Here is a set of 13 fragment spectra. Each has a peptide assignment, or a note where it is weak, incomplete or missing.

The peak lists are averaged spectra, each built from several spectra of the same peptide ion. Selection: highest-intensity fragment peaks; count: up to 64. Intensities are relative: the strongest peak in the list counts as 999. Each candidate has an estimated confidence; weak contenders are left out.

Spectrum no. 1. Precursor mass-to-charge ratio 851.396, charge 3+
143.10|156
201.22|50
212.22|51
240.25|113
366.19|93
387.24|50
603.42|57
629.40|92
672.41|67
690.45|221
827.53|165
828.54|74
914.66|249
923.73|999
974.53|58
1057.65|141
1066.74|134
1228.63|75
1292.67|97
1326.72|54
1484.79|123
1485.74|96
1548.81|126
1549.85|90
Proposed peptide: VASYDGNPSIGTVSM(ox)TEHSIEWR, good
Peak labels: y4 603.42, y5 690.45, y6 827.53, y8 1057.65, y13 1548.81, y16^2+ 923.73, y19^2+ 1066.74, y5-18 672.41, y16-18^2+ 914.66, b3-18 240.25, a2 143.10, y6 isotope 828.54, y13 isotope 1549.85

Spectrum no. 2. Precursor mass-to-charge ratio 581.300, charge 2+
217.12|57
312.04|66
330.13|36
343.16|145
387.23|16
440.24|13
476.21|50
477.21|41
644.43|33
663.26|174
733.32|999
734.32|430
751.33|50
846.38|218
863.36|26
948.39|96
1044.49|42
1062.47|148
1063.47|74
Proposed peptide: VDTIAEGLGMR, good
Peak labels: y4 476.21, y7 733.32, y8 846.38, y10 1062.47, y6-18 644.43, y10-18 1044.49, y7 isotope 734.32, y10 isotope 1063.47

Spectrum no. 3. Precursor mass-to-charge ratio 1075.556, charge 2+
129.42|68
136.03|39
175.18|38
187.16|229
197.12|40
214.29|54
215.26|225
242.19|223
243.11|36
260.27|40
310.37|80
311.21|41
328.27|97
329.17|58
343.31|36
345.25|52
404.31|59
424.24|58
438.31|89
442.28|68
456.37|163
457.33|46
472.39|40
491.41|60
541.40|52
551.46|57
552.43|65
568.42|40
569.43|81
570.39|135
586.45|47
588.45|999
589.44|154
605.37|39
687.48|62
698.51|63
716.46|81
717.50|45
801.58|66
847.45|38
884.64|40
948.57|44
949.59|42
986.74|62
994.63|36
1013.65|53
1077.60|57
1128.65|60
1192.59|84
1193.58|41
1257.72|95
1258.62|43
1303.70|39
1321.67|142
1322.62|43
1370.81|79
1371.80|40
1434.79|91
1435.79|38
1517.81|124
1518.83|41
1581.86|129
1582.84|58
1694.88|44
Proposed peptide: TILQIFLEDEM(ox)NVPSGSLK, firm
Peak labels: y2 260.27, y4 404.31, y5 491.41, y6 588.45, y7 687.48, y9 948.57, y10 1077.60, y11 1192.59, y12 1321.67, y13 1434.79, y14 1581.86, y15 1694.88, b2 215.26, b3 328.27, b4 456.37, b5 569.43, b6 716.46, y2-18 242.19, y6-18 570.39, y12-18 1303.70, b2-18 197.12, b3-18 310.37, b4-18 438.31, b5-18 551.46, b5-17 552.43, b6-18 698.51, a2 187.16, a5 541.40, b4 isotope 457.33, y6 isotope 589.44, b6 isotope 717.50, y11 isotope 1193.58, y12 isotope 1322.62, y14 isotope 1582.84

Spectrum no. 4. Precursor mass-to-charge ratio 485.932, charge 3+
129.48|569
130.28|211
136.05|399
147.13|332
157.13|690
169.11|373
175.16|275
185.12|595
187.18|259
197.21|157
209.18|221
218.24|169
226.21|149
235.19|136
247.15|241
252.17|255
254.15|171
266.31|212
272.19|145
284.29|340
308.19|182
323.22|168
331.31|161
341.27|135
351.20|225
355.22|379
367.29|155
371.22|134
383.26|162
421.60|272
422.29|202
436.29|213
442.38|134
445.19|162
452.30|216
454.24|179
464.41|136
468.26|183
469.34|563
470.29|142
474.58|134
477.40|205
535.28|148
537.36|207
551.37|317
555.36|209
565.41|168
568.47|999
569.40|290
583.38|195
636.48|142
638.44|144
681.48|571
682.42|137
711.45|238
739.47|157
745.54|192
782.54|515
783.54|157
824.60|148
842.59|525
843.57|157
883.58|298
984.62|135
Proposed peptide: SPVSTTTTLVNHAK, firm
Peak labels: y1 147.13, y2 218.24, y3 355.22, y4 469.34, y4^2+ 235.19, y5 568.47, y6 681.48, y6^2+ 341.27, y7 782.54, y8 883.58, y8^2+ 442.38, y9 984.62, y12^2+ 636.48, b2 185.12, b3 284.29, b4 371.22, b11^2+ 551.37, y4-17 452.30, b6-18 555.36, a2 157.13, y4 isotope 470.29, y5 isotope 569.40, y6 isotope 682.42, y7 isotope 783.54

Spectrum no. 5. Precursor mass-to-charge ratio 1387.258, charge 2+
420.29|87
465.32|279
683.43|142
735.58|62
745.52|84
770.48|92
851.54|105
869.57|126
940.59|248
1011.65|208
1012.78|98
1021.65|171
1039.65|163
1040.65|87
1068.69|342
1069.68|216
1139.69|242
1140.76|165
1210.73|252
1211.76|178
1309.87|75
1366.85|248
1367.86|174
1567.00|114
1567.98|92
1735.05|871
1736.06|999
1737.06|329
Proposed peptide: VAGPASVAESAVPASLGVAAGPAVLENIQK, good
Peak labels: y9 1011.65, y10 1068.69, y11 1139.69, y12 1210.73, y13 1309.87, y14 1366.85, y16 1567.00, y18 1735.05, b10 869.57, b11 940.59, b12 1039.65, b6-18 465.32, b10-18 851.54, b12-18 1021.65, y9 isotope 1012.78, b12 isotope 1040.65, y10 isotope 1069.68, y11 isotope 1140.76, y12 isotope 1211.76, y14 isotope 1367.86, y16 isotope 1567.98, y18 isotope 1736.06

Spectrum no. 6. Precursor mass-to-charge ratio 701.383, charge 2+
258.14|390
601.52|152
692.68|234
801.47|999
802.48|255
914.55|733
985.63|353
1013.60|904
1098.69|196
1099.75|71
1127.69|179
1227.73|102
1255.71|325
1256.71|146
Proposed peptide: RTEVAEDLVLEK, good
Peak labels: y5 601.52, b2 258.14, b7 801.47, b8 914.55, b9 1013.60, b11 1255.71, y10-17 1127.69, a9 985.63, a10 1098.69, y11-18 or a11 1227.73, p-18^2+ 692.68, b7 isotope 802.48, b11 isotope 1256.71

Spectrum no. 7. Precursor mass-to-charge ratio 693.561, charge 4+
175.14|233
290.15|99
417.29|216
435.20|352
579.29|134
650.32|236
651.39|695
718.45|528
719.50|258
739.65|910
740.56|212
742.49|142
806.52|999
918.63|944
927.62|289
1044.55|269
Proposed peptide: RTHPEM(ox)EFFNGDSSDSLSNQESLK, tentative
Peak labels: y6 718.45, y8 918.63, b8 1044.55, b12^2+ 739.65, b16^2+ 927.62, y6 isotope 719.50

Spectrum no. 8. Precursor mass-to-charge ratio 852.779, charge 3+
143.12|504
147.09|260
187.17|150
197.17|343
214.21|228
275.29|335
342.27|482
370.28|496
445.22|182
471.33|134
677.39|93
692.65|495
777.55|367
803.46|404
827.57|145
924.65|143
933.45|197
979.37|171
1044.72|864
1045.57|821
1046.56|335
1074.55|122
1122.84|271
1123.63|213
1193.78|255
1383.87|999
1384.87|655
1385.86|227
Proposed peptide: VAAAGVLEEEGM(ox)PAGLLETVNVDKK, good
Peak labels: y1 147.09, y2 275.29, y7 803.46, y13 1383.87, y13^2+ 692.65, y19^2+ 1044.72, y21^2+ 1122.84, y23^2+ 1193.78, b5 370.28, y4-18 471.33, a2 143.12, a3 214.21, a5 342.27, y18-18^2+ or y18-17^2+ 979.37, y13 isotope 1384.87

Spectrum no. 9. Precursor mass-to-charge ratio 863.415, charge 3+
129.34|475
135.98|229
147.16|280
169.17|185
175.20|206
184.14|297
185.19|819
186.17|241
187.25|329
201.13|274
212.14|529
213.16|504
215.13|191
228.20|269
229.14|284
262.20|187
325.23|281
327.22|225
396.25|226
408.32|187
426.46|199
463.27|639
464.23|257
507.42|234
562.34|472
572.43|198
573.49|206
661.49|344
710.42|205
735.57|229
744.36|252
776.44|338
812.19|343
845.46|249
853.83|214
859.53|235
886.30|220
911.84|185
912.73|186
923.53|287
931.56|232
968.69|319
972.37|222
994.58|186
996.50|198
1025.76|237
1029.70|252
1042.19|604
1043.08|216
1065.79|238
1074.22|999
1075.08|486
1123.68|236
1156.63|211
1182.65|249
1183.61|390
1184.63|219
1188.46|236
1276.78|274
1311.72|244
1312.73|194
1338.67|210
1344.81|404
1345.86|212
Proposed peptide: VLNN(deam)PNITVHFNTEAM(ox)DVVSNDK, tentative; VLNNPN(deam)ITVHFNTEAM(ox)DVVSNDK, speculative; VLN(deam)NPNITVHFNTEAM(ox)DVVSNDK, speculative
The fragments leave the site open.
Peak labels, taking the likeliest candidate: y1 147.16, y2 262.20, y4 463.27, y5 562.34, y6 661.49, y7 776.44, y8 923.53, y9 994.58, y10 1123.68, y12 1338.67, y14^2+ 812.19, y16^2+ 911.84, y17^2+ 968.69, y18^2+ 1025.76, y19^2+ 1074.22, y21^2+ 1188.46, b3 327.22, a2 185.19, y4 isotope 464.23

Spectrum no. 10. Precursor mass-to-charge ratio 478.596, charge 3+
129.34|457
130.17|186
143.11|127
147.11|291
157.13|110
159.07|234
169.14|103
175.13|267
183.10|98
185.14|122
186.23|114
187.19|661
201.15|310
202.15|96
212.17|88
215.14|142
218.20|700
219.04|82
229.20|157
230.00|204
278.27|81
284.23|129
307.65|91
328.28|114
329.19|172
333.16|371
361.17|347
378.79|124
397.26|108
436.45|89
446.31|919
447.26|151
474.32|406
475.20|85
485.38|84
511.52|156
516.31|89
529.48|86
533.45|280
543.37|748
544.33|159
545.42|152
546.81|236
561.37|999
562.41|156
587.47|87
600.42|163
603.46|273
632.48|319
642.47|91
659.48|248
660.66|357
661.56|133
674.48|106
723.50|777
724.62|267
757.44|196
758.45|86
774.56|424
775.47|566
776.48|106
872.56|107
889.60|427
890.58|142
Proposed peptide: RFGLSVDNVLDAK, firm
Peak labels: y1 147.11, y2 218.20, y3 333.16, y4 446.31, y6 659.48, y7 774.56, b3 361.17, b4 474.32, b5 561.37, b7 775.47, b8 889.60, b5-18 543.37, b8-18^2+ 436.45, a1 or y1-18 129.34, b7-18 or y7-17 757.44, y4 isotope 447.26, b4 isotope 475.20, b5-18 isotope 544.33, b5 isotope 562.41, b7 isotope 776.48, b8 isotope 890.58

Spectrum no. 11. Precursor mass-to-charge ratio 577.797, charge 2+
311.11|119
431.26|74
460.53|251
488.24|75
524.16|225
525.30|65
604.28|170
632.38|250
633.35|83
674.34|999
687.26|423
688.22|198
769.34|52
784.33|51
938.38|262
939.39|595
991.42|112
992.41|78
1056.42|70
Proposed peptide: VAM(ox)YAIDSLR, tentative
Peak labels: y6 674.34, a5 524.16

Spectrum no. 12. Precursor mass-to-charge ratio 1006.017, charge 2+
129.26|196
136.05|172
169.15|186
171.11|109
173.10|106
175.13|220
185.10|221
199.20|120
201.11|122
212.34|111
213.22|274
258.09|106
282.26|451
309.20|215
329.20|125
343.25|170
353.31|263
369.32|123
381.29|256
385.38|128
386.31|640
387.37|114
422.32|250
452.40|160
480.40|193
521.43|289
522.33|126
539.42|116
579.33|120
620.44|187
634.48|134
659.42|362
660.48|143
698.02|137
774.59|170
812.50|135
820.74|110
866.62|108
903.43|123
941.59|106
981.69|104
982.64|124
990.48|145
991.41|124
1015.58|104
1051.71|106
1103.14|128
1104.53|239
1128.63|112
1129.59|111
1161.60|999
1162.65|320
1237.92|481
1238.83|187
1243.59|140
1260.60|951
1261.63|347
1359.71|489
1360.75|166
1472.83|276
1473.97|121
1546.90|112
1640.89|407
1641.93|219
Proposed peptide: VLSAPALVVGNSEDC(cam)IPNR, firm
Peak labels: y1 175.13, y3 386.31, y5 659.42, y7 903.43, y8 990.48, y9 1104.53, y10 1161.60, y11 1260.60, y12 1359.71, y13 1472.83, y15 1640.89, b2 213.22, b6 539.42, b13 1237.92, y3-17 369.32, y11-17 1243.59, b3-18 282.26, b4-18 353.31, b6-18 521.43, b7-18 634.48, a4 343.25, y3 isotope 387.37, b6-18 isotope 522.33, y5 isotope 660.48, y10 isotope 1162.65, b13 isotope 1238.83, y11 isotope 1261.63, y12 isotope 1360.75, y13 isotope 1473.97, y15 isotope 1641.93

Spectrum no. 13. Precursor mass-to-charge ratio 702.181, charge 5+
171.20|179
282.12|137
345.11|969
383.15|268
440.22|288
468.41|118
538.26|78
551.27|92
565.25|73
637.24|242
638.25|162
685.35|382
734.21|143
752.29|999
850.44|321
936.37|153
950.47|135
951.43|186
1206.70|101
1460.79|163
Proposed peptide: VGLVAPVDVVVPPGN(deam)TGLDPSQTSFFQVLNIPTK, speculative; VGLVAPVDVVVPPGNTGLDPSQ(deam)TSFFQVLNIPTK, speculative
The fragments leave the site open.
Peak labels, taking the likeliest candidate: y3 345.11, y6 685.35, y10 1206.70, b5 440.22, b9 850.44

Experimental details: Species sampled: Zea mays. For these spectra the fragmentation method was HCD. MS2 resolution: low (0.5 m/z tolerance).